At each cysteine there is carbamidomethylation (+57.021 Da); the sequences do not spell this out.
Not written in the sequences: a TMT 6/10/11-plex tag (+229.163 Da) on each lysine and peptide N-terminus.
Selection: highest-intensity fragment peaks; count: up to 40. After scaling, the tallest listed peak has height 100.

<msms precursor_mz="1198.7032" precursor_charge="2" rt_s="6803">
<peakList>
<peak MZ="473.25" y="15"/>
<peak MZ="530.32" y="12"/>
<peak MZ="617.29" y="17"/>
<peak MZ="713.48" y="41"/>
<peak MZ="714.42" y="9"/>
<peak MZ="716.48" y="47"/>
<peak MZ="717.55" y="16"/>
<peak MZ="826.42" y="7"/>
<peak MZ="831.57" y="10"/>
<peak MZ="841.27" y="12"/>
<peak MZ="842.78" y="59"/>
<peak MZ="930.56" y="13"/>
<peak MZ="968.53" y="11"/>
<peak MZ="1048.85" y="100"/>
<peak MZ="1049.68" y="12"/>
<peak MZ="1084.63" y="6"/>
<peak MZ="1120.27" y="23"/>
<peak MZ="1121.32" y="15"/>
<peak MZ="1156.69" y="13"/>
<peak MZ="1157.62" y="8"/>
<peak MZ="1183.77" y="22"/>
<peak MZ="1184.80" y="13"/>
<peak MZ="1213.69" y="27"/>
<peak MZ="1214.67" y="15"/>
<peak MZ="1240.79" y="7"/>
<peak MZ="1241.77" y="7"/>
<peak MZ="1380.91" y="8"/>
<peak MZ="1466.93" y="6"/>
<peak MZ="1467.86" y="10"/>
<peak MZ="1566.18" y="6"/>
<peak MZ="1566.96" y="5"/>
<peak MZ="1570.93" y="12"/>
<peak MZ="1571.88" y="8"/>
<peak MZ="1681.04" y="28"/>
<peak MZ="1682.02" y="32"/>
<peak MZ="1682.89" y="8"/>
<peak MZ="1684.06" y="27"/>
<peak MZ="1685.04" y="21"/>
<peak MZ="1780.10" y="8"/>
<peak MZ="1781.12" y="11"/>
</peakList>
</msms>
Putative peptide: APSLDIKGPEVDVSGPK
Chance of being right: 99%
Chemical formula: C99[13C]12H185N22[15N]3O32; Backbone bonds with an ion: 10 of 16; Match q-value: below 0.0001; Protein: Neuroblast differentiation-associated protein AHNAK (AHNAK, Q09666); Precursor neutral mass: 2395.392 Da; Residues whose order the peaks leave open: P2-D5, P9-E10, S14-G15, P16-K17
Marked peaks: {"473.25": "y2", "617.29": "y4", "716.48": "y5", "831.57": "y6", "930.56": "y7", "1156.69": "y9", "1213.69": "y10", "1570.93": "y11", "1684.06": "y12", "842.78": "y12^2", "1048.85": "y16^2", "713.48": "b5", "826.42": "b6", "1183.77": "b7", "1240.79": "b8", "1466.93": "b10", "1681.04": "b12", "841.27": "b12^2", "1780.10": "b13", "1781.12": "y13-H2O", "530.32": "y3 or y8^2", "714.42": "b5 isotope", "717.55": "y5 isotope", "1157.62": "y9 isotope", "1184.80": "b7 isotope", "1214.67": "y10 isotope", "1241.77": "b8 isotope", "1571.88": "y11 isotope", "1682.02": "b12 isotope", "1685.04": "y12 isotope"}

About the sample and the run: The sample was prepared from Homo sapiens. Proteolysis was carried out with trypsin. Instrument = Orbitrap Fusion; fragmentation = CID. Fragments were measured at unit resolution, so match them within 0.5 m/z.